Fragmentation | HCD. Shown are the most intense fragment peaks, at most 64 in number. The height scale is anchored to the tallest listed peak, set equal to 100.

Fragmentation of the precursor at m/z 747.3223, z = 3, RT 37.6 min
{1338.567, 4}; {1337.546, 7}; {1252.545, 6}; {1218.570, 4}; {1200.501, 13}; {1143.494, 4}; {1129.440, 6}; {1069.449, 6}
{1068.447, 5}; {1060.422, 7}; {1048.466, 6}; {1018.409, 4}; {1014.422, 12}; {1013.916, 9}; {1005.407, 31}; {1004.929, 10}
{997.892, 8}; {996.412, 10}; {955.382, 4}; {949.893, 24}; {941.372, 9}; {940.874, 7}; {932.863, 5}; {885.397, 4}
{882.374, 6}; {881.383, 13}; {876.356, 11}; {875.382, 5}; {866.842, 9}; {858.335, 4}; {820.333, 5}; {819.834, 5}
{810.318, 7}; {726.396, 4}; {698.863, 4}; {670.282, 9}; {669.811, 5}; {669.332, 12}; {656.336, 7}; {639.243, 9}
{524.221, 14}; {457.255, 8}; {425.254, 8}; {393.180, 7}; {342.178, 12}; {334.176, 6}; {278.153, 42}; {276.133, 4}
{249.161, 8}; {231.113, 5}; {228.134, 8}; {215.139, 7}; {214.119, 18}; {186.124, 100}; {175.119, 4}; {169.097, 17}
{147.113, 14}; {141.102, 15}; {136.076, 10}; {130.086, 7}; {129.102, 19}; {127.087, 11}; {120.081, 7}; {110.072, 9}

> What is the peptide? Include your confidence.
NVQFNNGEHGFDNKDMDMK
Posterior probability: 99%

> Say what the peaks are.
110.072 (imm H); 120.081 (imm F); 129.102 (y1-H2O); 130.086 (y1-NH3); 147.113 (y1); 186.124 (a2); 214.119 (b2); 228.134 (internal VQ); 276.133 (internal QF); 278.153 (y2); 342.178 (b3); 393.180 (y3); 524.221 (y4); 639.243 (y5); 876.356 (y15^2); 881.383 (y7); 941.372 (y16-NH3^2); 949.893 (y16^2); 996.412 (y8); 1005.407 (y17-NH3^2); 1013.916 (y17^2); 1014.422 (y17^2 iso1); 1200.501 (y10)

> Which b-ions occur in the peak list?
b2 and b3.